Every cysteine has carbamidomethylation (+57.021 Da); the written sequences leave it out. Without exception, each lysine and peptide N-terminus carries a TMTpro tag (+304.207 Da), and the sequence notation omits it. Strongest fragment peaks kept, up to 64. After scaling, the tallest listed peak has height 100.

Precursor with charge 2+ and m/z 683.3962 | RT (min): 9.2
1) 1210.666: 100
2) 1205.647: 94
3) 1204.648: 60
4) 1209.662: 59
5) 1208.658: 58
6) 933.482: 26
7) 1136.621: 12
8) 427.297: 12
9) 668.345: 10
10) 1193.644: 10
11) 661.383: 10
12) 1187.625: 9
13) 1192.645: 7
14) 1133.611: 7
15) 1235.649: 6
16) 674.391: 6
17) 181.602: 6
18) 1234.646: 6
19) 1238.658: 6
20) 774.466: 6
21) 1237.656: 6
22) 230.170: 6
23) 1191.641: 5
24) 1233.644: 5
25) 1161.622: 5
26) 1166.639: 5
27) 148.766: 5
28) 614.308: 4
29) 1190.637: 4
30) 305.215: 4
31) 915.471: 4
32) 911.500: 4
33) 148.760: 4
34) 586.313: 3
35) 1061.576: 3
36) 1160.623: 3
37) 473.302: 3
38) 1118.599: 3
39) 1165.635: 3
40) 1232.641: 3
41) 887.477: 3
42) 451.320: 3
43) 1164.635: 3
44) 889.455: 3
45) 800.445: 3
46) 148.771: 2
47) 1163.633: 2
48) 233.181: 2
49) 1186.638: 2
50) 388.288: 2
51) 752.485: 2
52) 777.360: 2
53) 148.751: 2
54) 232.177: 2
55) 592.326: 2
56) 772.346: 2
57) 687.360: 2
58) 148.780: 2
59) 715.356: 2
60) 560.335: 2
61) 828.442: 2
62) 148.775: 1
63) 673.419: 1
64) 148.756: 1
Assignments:
y1 +K: 451.320
y4 +TIS: 752.485
b3 +GTE[Cation:Na]: 614.308
b4 +T: 715.356
b5 +I: 828.442
b6 +S: 915.471
a3: 586.313
a4: 687.360
a5: 800.445
a6: 887.477
p-18^2: 674.391
tag ion: 305.215
Match: GTETISK with a sodium ion in place of a proton (+21.982 Da); the site is not settled
Confidence in the match: less likely
Observed mass: 1364.778 Da

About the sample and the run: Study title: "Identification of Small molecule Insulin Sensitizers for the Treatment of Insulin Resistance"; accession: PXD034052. Organism: Mus musculus. Conditions of this sample: multiplex: pooled TMTpro-16plex channels of mixed experimental conditions. Enzyme used for proteolysis: trypsin. MS/MS on Orbitrap Eclipse, fragmentation by HCD.